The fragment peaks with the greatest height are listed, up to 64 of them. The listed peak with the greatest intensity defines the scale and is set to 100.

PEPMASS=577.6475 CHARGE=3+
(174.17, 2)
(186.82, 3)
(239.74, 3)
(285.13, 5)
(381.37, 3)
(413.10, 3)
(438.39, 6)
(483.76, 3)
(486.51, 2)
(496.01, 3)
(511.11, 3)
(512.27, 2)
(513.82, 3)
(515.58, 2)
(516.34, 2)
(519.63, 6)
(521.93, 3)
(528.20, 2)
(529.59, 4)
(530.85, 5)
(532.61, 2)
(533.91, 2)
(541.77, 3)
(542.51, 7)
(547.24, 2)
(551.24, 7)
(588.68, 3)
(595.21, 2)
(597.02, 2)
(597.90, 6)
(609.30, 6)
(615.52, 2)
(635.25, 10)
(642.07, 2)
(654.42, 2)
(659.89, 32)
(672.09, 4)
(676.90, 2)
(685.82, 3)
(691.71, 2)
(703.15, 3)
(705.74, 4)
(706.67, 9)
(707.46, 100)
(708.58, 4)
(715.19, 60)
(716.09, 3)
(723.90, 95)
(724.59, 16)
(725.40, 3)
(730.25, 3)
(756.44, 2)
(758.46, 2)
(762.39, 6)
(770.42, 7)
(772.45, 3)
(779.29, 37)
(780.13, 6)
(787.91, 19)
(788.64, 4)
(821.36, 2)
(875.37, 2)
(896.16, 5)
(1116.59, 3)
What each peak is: {"y7": 762.39, "y8": 875.37, "y8 2+": 438.39, "y11 2+": 609.30, "y12 2+": 659.89, "y13 2+": 723.90, "y14 2+": 787.91, "b2": 285.13, "b3": 413.10, "b9": 1116.59}
Interpretation: [Carbamidomethyl]-VQQTVQDLFGRAPSK (confidence 85%)
Modifications: carbamidomethylation on the N-terminus
Molecular formula: C75H123N23O24
Calculated monoisotopic mass: 1729.9111 Da
Precursor mass error: +5.5 ppm
Cleavages seen: 7 of 14
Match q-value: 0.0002
Protein match: Stress-70 protein, mitochondrial (Hspa9, P38647)
Position in protein: 395-409
Species: Mus musculus
Residues whose order the peaks leave open: V5-D7, G10-K15

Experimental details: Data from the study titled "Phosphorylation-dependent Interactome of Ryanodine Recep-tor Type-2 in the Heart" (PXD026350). Origin (species): Mus musculus. The study maps proteins that bind the cardiac ryanodine receptor RyR2 in mouse ventricles and asks how phosphorylation at serine 2814 changes these interactions. Wild-type ventricular lysates were pulled down with anti-RyR2 antibody, IgG isotype control or beads only. Parallel anti-RyR2 pull-downs were done from wild-type, S2814A (non-phosphorylatable) and S2814D (phosphomimetic) knock-in mice. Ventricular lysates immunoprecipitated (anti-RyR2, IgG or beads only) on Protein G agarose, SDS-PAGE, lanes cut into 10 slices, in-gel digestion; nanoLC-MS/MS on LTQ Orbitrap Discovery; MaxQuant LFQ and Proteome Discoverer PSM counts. Sample details: material: heart ventricle lysate. Digest: trypsin. Fragmentation by CID; spectra measured on LTQ Orbitrap Discovery. MS2 resolution: low (0.5 m/z tolerance).